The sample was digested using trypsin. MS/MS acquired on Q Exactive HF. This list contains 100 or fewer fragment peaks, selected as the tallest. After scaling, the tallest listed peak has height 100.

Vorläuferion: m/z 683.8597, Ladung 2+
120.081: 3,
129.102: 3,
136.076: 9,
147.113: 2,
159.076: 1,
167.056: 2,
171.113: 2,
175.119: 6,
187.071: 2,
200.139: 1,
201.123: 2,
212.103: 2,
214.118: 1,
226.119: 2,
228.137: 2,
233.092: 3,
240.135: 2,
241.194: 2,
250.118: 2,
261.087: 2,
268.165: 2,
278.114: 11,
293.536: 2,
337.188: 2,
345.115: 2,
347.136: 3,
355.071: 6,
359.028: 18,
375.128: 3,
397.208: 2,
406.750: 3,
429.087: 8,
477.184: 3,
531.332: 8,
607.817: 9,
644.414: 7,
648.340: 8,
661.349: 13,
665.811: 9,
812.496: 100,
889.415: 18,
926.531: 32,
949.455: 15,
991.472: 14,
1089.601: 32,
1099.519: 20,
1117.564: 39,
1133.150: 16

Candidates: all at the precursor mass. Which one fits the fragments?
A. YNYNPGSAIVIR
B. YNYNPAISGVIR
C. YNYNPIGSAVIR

B, sequence YNYNPAISGVIR. The b and y ion matches total 6 for A, 8 for B and 6 for C.

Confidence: very high, 99%
Interpreted peaks:
  136.076 Y immonium
  175.119 y1
  201.123 IS internal
  212.103 NP internal
  250.118 a2
  261.087 b2-NH3
  278.114 b2
  406.750 y8^2
  531.332 y5
  644.414 y6
  812.496 y8
  926.531 y9
  1089.601 y10